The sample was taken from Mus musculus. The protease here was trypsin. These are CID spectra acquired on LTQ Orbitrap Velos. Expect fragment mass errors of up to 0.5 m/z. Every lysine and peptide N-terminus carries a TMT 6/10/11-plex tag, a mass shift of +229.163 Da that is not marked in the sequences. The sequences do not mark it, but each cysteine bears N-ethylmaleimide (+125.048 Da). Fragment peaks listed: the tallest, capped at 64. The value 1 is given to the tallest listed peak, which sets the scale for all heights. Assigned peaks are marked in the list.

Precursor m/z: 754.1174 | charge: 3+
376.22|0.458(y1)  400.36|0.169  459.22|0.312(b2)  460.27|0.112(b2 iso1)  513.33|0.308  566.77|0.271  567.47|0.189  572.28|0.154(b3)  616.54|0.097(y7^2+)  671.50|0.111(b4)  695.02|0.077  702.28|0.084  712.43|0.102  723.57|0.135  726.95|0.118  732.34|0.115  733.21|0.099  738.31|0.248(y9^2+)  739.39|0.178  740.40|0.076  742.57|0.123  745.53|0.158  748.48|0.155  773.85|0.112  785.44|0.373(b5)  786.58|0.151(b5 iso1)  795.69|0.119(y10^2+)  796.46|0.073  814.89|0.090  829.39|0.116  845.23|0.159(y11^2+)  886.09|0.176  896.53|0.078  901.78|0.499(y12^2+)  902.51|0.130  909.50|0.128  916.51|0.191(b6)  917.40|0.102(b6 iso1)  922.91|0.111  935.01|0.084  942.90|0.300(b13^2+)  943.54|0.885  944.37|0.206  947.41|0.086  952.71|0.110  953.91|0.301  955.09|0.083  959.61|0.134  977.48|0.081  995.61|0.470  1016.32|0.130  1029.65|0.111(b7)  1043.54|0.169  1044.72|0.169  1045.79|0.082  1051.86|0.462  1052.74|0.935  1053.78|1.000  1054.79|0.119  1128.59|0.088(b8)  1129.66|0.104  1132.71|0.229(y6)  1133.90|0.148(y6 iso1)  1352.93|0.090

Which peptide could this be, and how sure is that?
NDIVNMLVGNKIDK
Chance of being right: 0.99
Other contenders: none found

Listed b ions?
b2, b3, b4, b5, b6, b7, b8 and b13.